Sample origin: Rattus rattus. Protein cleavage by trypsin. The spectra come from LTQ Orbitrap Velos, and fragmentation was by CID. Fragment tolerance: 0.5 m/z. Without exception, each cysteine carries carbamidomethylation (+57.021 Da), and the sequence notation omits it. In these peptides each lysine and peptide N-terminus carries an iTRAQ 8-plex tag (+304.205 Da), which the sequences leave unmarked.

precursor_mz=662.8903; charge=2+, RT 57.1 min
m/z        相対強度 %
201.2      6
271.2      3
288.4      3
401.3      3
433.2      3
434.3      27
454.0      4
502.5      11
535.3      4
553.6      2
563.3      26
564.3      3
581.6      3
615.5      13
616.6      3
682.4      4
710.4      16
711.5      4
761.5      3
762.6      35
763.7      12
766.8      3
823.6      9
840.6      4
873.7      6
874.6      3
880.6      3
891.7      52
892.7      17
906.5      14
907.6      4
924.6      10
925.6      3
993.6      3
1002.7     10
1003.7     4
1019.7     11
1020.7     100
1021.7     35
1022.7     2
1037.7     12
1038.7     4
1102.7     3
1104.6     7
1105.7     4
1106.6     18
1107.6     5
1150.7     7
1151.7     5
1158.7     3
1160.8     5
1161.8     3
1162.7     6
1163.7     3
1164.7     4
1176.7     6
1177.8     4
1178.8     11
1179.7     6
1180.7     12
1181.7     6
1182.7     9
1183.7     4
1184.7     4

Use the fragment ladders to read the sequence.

In neutral form, the 2+ precursor at m/z 662.8903 has a mass of 1323.766 Da.

y ladder (C-terminus first), start = water + proton (19.018):
y2 288.4: +269.4 = possibly L/I + R (order not shown)
y3 401.3: +112.9 = L/I
y4 502.5: +101.2 = T
y5 615.5: +113.0 = L/I
y6 762.6: +147.1 = F
y7 891.7: +129.1 = E
Delta (MH+ - last y): 433.1 = E with the terminal +304.21

b ladder, starting at 1.007 for a proton, read from the N-terminus:
b1 434.3: +433.3 = E with the terminal +304.21
b2 563.3: +129.0 = E
b3 710.4: +147.1 = F
b4 823.6: +113.2 = L/I
b5 924.6: +101.0 = T
b6 1037.7: +113.1 = L/I
b7 1150.7: +113.0 = L/I
Subtract the last b ion from the whole peptide (MH+, less water): 156.1 = R

Result: EEFLTLIR, 1323.771 Da (calculated). The masses do not tell L from I, so that choice is not read from the ladders.

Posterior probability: 0.99
Fragment annotation:
- 271.2: y2-NH3
- 288.4: y2
- 401.3: y3
- 434.3: b1
- 502.5: y4
- 535.3: a2
- 563.3: b2
- 564.3: b2 isotope
- 615.5: y5
- 616.6: y5 isotope
- 682.4: a3
- 710.4: b3
- 711.5: b3 isotope
- 762.6: y6
- 763.7: y6 isotope
- 823.6: b4
- 873.7: y7-H2O
- 891.7: y7
- 892.7: y7 isotope
- 906.5: b5-H2O
- 907.6: b5-H2O isotope
- 924.6: b5
- 925.6: b5 isotope
- 1019.7: b6-H2O
- 1037.7: b6
- 1038.7: b6 isotope
- 1150.7: b7
- 1151.7: b7 isotope